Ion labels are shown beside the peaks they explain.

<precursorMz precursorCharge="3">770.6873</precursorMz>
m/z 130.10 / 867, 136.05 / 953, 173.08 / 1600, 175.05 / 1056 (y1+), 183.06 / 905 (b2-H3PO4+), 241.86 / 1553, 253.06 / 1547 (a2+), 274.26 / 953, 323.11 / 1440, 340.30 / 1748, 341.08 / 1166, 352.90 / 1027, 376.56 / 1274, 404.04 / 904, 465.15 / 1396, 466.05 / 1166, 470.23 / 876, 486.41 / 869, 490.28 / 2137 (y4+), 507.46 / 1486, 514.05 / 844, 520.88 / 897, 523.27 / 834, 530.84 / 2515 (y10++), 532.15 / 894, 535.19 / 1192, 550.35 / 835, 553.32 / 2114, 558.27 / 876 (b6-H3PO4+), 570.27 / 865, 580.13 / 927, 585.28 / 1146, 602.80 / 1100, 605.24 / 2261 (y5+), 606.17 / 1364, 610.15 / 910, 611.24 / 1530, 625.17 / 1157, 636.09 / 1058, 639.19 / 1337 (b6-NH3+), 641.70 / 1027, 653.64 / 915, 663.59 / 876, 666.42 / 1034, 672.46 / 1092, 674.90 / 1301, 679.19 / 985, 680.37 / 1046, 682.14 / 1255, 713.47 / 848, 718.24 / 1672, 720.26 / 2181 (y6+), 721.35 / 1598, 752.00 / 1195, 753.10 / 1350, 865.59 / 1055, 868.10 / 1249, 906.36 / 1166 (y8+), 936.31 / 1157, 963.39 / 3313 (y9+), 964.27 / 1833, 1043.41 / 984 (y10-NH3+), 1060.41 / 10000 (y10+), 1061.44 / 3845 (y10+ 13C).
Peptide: S[Phospho]ISSSNPDLAVVPGSVDDEVSR
Confidence: 0.50
Alternatives: SISSS[Phospho]NPDLAVVPGSVDDEVSR, 0.20; SIS[Phospho]SSNPDLAVVPGSVDDEVSR, 0.15; SISS[Phospho]SNPDLAVVPGSVDDEVSR, 0.15
Protein: Dedicator of cytokinesis protein 6 (Dock6, Q8VDR9) | Protein positions: 878-899 | Observed mass: 2309.040 Da

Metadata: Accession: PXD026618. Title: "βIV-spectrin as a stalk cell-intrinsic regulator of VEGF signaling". Material from Mus musculus was analysed. The peptides were measured on Orbitrap Fusion Lumos. Fragment tolerance: 0.5 m/z.